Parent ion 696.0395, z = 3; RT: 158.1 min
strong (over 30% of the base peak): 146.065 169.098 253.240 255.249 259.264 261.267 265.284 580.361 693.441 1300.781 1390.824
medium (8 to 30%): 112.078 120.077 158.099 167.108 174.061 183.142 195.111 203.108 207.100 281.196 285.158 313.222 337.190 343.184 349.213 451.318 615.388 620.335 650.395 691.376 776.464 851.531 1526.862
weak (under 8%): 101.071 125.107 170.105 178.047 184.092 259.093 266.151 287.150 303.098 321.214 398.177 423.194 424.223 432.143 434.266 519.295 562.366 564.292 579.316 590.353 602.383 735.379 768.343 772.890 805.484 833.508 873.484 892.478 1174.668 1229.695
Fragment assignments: 146.065 a1; 174.061 b1; 266.151 PPA internal; 303.098 b2; 432.143 b3; 451.318 y1; 580.361 y2; 693.441 y3; 833.508 y5-H2O; 851.531 y5; 1300.781 y10
Sequence: [+42.0106]-MEEPLGSPPAALSALEK[+304.2071] (prob. 99%)
Molecular formula: C86[13C]7H153N19[15N]2O30S
Precursor error: -1.0 ppm
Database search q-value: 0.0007
Measured neutral mass: 2085.097 Da
Residues the ladder does not order: P4-S7, P8-L12, S13-A14

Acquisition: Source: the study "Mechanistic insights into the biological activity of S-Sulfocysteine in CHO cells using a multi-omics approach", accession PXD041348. Source organism: Cricetulus griseus. Experimental condition: run type: fraction series; strain: CHO-K1 GS; material: cells; extract: tryptic peptides, high pH reversed-phase fraction; fraction: fraction 2. Proteolysis was carried out with trypsin. Mass spectrometer used: timsTOF Pro.